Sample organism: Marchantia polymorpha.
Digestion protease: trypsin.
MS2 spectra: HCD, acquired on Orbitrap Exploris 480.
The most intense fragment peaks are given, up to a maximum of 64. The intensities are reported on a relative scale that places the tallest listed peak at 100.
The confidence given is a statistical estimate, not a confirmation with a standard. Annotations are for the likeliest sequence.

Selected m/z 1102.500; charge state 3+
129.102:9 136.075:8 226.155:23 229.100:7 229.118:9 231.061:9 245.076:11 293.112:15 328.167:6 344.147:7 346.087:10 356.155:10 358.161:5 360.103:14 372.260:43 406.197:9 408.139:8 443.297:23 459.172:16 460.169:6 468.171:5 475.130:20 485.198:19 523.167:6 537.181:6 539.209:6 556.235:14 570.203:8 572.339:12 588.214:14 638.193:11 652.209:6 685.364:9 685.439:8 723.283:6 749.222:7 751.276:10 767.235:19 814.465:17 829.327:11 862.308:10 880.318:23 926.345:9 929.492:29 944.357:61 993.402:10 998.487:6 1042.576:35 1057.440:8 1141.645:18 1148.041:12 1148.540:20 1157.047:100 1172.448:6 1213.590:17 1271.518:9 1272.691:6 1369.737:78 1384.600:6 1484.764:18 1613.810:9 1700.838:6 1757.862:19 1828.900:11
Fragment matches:
y3 +PKK 372.260
y4 +A 443.297
y5 +E 572.339
y7 +EL 814.465
y8 +D 929.492
y9 +I 1042.576
y10 +V 1141.645
y11 +M 1272.691
y12 +P 1369.737
y13 +D 1484.764
y14 +E 1613.810
y15 +S 1700.838
y16 +G 1757.862
y17 +A 1828.900
y22 2+ 1157.047
y23 2+ +L 1213.590
b2 +LD 229.118
b3 +D 344.147
b4 +D 459.172
b5 +E 588.214
b6 +Y 751.276
b7 +E 880.318
b8 +L 993.402
y1-H2O 129.102
y22-H2O 2+ 1148.041
y22-NH3 2+ 1148.540
b5-H2O 570.203
b7-H2O 862.308
a6 723.283
internal-PK 226.155
internal-PM 229.100
internal-DD 231.061
internal-DE 245.076
internal-EY 293.112
internal-PMV 328.167
internal-DDD 346.087
internal-PGSN 356.155
internal-IDE 358.161
internal-DDE 360.103
internal-YEL 406.197
internal-DEY 408.139
internal-DDDE 475.130
internal-PGSNE 485.198
internal-DDEY 523.167
internal-DEYE 537.181
internal-PGSNEA 556.235
Y immonium 136.075
Rank 1: LDDDEYELPGSNEAGSEDPMVIDELEAPKK - 0.99
Modified residues: none
Elemental formula: C140H217N33O57S
Monoisotopic mass: 3304.4817 Da
Bonds covered: 21 of 29